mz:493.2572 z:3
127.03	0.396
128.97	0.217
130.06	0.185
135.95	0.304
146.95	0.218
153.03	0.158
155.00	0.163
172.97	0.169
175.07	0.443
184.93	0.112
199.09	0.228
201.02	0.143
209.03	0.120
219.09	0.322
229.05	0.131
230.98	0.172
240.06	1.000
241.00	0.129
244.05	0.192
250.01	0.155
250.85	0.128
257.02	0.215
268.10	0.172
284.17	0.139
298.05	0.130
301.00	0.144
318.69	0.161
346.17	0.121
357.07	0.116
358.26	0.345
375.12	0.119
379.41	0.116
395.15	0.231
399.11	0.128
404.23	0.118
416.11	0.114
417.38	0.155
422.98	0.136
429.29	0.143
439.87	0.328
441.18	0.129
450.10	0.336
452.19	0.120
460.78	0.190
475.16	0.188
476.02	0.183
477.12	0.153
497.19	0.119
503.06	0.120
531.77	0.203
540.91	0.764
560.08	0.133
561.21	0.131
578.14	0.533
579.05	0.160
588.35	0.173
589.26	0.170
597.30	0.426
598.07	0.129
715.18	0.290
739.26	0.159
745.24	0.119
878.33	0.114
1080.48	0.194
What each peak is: 146.95 is y_1 +K, 284.17 is y_2 +H, 878.33 is y_7, 439.87 is y_7^2+, 244.05 is b_2 +DQ, 357.07 is b_3 +L, 301.00 is b_5^2+ +RS, 540.91 is b_9^2+, 399.11 is b_10^3+ or b_7-18^2+
Candidate peptides:
1) DQLRSTNEHLHK, probability 0.95
Modifications: none
Monoisotopic mass: 1476.7433 Da
Precursor error: +4.3 ppm
Explained intensity: 16%
Bonds covered: 6 of 11
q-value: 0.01
Source protein: Isoform 3 of Dystonin (DST, Q03001-3)
Organism: Homo sapiens
Order not fixed by the main ion series: D1-Q2, R4-S5, T6-H9

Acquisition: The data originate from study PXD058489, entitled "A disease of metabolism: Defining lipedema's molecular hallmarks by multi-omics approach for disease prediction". The sample was taken from Homo sapiens. Sample details: run type: fraction series; material: subcutaneous adipose tissue; fraction: gel slice 1. For digestion, trypsin was used. The mass spectrometer used for acquisition was Orbitrap Fusion Lumos. Fragment tolerance: 0.5 m/z.